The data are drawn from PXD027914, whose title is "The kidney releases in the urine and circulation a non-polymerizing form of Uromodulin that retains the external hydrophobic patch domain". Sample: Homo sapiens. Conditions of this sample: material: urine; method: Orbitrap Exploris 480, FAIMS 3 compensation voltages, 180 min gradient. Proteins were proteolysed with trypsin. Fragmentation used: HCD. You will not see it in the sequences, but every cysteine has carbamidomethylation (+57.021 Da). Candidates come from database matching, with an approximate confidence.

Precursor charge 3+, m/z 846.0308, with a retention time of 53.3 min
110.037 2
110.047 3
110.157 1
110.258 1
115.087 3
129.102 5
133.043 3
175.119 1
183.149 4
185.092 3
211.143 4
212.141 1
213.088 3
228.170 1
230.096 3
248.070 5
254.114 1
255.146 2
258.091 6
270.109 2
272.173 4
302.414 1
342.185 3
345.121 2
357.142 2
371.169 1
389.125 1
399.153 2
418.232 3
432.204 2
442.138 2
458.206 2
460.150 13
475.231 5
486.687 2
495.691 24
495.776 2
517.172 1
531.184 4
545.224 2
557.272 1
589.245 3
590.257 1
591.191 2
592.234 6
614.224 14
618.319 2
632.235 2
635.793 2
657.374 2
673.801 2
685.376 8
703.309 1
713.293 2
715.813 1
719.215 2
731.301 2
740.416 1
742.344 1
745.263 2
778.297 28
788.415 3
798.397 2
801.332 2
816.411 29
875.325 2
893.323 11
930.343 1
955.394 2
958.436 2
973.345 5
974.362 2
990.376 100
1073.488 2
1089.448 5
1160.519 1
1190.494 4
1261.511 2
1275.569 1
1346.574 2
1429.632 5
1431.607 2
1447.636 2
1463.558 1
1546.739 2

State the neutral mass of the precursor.
That works out to 2535.071 Da: (m/z − 1.00728) × 3.

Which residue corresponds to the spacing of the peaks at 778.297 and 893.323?
For a gap of 115.026, the match is aspartate (D), with residue mass 115.027.

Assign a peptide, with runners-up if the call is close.
KVSCPIMPCSN[+0.9840]ATVPDGECCPR
How sure: firm

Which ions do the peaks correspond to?
- 133.043: immonium C(cam)
- 175.119: y1
- 185.092: internal-PD-CO
- 211.143: b2-NH3
- 213.088: internal-PD
- 228.170: b2
- 230.096: internal-CP-CO
- 248.070: internal-SC
- 255.146: y2-NH3
- 258.091: internal-CP
- 270.109: internal-PDG
- 272.173: y2
- 342.185: internal-PIM
- 345.121: internal-SCP
- 399.153: internal-PDGE
- 432.204: y3
- 458.206: b4-NH3
- 460.150: internal-PCSN[+0.9840]
- 475.231: b4
- 486.687: y8-H2O++
- 495.691: y8++
- 531.184: internal-PCSN[+0.9840]A
- 545.224: y9++
- 592.234: y4
- 632.235: internal-PCSN[+0.9840]AT
- 657.374: a6
- 673.801: b12++
- 685.376: b6
- 715.813: b13-NH3++
- 719.215: internal-PDGECC
- 778.297: y6
- 788.415: a7
- 798.397: b7-H2O
- 816.411: b7
- 875.325: y7-H2O
- 893.323: y7
- 973.345: y8-NH3
- 990.376: y8
- 1073.488: b9
- 1089.448: y9
- 1160.519: b10
- 1190.494: y10
- 1261.511: y11
- 1275.569: b11
- 1346.574: b12
- 1429.632: b13-H2O
- 1447.636: b13

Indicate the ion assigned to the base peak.
Ion: y8. m/z: 990.376. Corresponds to the last 8 residues (PDGECCPR), charge 1+.

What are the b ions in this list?
b2, b4, b6, b7, b9, b10, b11, b12 and b13.

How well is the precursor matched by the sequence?
Using the theoretical m/z of 846.0301, one obtains an error of +0.8 ppm.